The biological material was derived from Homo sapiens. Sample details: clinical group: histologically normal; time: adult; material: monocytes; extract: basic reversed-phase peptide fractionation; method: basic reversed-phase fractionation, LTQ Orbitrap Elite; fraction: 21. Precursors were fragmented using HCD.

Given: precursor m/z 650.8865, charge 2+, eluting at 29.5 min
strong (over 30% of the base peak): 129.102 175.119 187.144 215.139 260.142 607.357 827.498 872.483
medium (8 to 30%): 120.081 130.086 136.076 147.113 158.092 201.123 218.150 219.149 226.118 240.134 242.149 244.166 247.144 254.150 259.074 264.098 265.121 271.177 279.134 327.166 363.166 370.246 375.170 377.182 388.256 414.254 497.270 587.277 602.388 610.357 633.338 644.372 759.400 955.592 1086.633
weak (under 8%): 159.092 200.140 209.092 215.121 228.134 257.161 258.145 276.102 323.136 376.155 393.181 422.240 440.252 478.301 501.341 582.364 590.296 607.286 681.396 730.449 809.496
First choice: TIMKPQTLGLAK
ID confidence: 0.99
Mods: none
Chemical formula: C58H105N15O16S
Theoretical neutral mass: 1299.7584 Da
Precursor neutral mass: 1299.758 Da
Assignments: 147.11 (y1+), 218.15 (y2+), 388.26 (y4+), 501.34 (y5+), 602.39 (y6+), 730.45 (y7+), 827.50 (y8+), 414.25 (y8++), 955.59 (y9+), 478.30 (y9++), 1086.63 (y10+), 215.14 (b2+), 129.10 (y1-H2O+), 130.09 (y1-NH3+), 200.14 (y2-H2O+), 201.12 (y2-NH3+), 370.25 (y4-H2O+), 809.50 (y8-H2O+), 187.14 (a2+), 242.15 (internal-GLA), 327.17 (internal-PQT), 440.25 (internal-PQTL), 497.27 (internal-PQTLG), 610.36 (internal-PQTLGL)